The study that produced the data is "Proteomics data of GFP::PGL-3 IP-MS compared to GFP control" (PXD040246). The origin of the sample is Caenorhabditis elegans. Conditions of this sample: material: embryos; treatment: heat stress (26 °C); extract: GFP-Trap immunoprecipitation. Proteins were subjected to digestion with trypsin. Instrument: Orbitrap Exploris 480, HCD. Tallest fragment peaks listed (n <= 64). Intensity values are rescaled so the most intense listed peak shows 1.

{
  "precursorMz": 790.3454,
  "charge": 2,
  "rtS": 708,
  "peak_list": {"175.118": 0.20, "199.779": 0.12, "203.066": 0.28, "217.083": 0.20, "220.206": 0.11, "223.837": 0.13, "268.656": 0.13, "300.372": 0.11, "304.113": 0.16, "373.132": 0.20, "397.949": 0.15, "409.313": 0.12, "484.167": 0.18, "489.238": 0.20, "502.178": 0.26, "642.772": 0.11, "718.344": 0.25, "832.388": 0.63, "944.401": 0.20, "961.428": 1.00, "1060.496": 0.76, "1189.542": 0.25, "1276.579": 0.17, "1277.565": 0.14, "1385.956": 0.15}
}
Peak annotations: 175.118 = y1 | 203.066 = b2 | 217.083 = int. DT | 304.113 = b3 | 373.132 = b4-H2O | 489.238 = y4 | 502.178 = b5-H2O | 718.344 = y6 | 832.388 = y7 | 944.401 = y8-NH3 | 961.428 = y8 | 1060.496 = y9 | 1189.542 = y10 | 1276.579 = y11
Candidates, best first:
* SDTSEVENTQENAR (99%)
Mods: none
Error: +0.3 ppm
Intensity explained: 76%
Precursor neutral mass: 1578.676 Da
Residues the ladder does not order: S1-D2, T9-Q10, E11-A13